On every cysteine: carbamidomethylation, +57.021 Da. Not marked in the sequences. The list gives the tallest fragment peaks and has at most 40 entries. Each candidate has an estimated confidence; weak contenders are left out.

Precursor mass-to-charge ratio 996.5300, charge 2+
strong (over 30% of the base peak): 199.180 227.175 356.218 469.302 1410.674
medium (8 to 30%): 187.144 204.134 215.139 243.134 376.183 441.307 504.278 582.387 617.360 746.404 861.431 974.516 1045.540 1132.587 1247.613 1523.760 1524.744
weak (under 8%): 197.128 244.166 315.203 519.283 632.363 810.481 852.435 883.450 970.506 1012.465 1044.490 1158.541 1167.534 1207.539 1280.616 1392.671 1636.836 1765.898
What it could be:
- LIEIIYDSAIDEIKGDGK, firm
PTMs: none; Precursor error: -0.4 ppm; Matched intensity: 84%; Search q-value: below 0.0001; Stretches of unproven order: S8-A9, G15-D16, G17-K18
Marked peaks:
  204.13 y2
  376.18 y4
  504.28 y5
  617.36 y6
  746.40 y7
  861.43 y8
  974.52 y9
  1132.59 y11
  1247.61 y12
  1410.67 y13
  1523.76 y14
  1636.84 y15
  1765.90 y16
  883.45 y16(2+)
  227.18 b2
  356.22 b3
  469.30 b4
  582.39 b5
  1392.67 y13-18
  199.18 a2
  441.31 a4
  215.14 internal IE-28
  243.13 internal IE
  519.28 internal EIIY

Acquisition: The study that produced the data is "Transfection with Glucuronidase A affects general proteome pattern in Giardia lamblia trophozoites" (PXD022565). The biological material was derived from Giardia duodenalis assemblage B. Peptides were produced with trypsin as the protease. Instrument = Q Exactive HF; fragmentation = HCD.